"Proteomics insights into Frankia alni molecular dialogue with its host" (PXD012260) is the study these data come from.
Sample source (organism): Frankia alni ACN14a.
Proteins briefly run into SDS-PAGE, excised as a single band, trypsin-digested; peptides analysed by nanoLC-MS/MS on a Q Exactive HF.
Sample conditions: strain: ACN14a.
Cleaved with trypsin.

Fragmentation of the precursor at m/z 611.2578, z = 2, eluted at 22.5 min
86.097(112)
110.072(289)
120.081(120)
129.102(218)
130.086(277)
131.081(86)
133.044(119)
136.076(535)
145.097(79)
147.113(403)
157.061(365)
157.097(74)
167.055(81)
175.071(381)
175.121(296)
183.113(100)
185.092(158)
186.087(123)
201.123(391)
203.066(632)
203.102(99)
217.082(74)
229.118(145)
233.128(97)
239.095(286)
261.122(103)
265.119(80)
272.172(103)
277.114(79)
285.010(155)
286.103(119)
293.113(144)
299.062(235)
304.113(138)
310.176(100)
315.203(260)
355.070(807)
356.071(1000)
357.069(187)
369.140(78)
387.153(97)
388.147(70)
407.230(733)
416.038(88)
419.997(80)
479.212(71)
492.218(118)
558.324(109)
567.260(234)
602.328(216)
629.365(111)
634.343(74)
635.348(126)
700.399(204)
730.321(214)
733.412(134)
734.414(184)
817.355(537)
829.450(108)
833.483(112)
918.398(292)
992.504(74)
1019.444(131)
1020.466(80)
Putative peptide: SDTTSYC[+57.0215]PYK
Probability: 99%
Molecular formula: C52H76N12O20S
Calculated monoisotopic mass: 1220.5020 Da
Precursor mass error: -0.7 ppm
Matched intensity: 39%
Protein: DUF427 domain-containing protein (FRAAL0533, Q0RT93)
Organism: Frankia alni
Peak identities: y1-H2O (129.102) | y1-NH3 (130.086) | imm C(cam) (133.044) | imm Y (136.076) | y1 (147.113) | a2 (175.071) | b2 (203.066) | b3-H2O (286.103) | b3 (304.113) | y2 (310.176) | b4-H2O (387.153) | y3 (407.230) | y4 (567.260) | y5 (730.321) | y6 (817.355) | y7 (918.398) | y8 (1019.444)